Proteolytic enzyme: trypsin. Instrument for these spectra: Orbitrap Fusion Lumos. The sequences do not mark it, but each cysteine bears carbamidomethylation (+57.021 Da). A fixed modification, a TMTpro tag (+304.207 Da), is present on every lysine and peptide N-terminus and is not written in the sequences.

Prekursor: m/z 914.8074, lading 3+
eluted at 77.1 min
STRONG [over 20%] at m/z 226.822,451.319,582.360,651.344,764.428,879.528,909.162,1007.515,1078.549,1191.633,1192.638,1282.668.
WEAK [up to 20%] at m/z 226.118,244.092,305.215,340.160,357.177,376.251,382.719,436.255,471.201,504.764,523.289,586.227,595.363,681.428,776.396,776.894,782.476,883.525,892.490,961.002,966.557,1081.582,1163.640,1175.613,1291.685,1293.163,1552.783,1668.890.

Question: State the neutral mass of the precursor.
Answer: Result 2741.400 Da; calc: (m/z − 1.00728) × 3.

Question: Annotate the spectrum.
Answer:
mz,ion
451.319,y(1) +K
582.360,y(2) +M
681.428,y(3) +V
782.476,y(4) +T
879.528,y(5) +P
966.557,y(6) +S
1081.582,y(7) +D
776.396,y(11)^2+
436.255,b(1) +M
523.289,b(2) +S
651.344,b(3) +Q
764.428,b(4) +I
892.490,b(5) +Q
1007.515,b(6) +D
1078.549,b(7) +A
1191.633,b(8) +L
1163.640,a(8)
226.118,internal PQ
244.092,internal QD
340.160,internal PQN
357.177,internal IQD
471.201,internal PQNM
586.227,internal PQNMD
305.215,tag ion
776.894,y(11)^2+ isotope
1192.638,b(8) isotope

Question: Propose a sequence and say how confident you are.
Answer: MSQIQDALPQNMDSPTVMK (prob. 0.99)

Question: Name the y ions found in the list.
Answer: y1, y2, y3, y4, y5, y6, y7 and y11.

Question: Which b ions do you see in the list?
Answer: b1, b2, b3, b4, b5, b6, b7 and b8.

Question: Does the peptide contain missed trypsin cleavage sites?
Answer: No.